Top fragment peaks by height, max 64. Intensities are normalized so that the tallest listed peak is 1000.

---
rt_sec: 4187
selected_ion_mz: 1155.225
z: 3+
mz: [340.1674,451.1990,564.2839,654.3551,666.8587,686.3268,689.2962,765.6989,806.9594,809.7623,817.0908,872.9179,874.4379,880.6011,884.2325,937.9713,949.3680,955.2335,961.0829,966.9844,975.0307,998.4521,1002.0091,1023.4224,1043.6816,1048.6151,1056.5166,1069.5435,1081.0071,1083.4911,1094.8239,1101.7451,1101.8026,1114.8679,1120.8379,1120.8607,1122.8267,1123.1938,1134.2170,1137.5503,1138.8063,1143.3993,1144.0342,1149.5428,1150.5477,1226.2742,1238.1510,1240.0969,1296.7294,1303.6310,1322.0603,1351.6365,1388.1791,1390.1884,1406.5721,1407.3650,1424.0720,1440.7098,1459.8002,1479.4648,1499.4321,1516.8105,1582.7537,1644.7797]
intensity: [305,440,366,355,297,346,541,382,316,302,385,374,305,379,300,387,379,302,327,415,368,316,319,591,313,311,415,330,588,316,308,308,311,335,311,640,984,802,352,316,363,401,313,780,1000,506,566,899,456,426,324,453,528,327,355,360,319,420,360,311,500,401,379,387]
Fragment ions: y3 +M(+15.99)ER (451.20); y4 +L (564.28); y9 (1069.54); y13^2 (686.33); b15^2 (872.92); b10-H2O (1083.49); precursor-NH3^3 (1149.54)
Best match: (+57.02)-LADQC(+57.02)TGLQGFLVFHSFGGGTGSGFTSLLM(+15.99)ER (speculative) / LADQC(+57.02)TGLQGFLVFH(+57.02)SFGGGTGSGFTSLLM(+15.99)ER (speculative)
The fragments leave the site open.

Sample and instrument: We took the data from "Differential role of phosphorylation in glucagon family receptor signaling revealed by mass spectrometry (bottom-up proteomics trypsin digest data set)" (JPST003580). Source organism: Homo sapiens. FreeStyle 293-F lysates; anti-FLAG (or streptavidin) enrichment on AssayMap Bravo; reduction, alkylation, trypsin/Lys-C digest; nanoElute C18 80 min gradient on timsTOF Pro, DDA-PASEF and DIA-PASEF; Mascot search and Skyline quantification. Sample conditions: strain: FreeStyle 293-F; material: cells; treatment: vehicle (DMSO); time: 10 min. The proteins were cleaved with trypsin.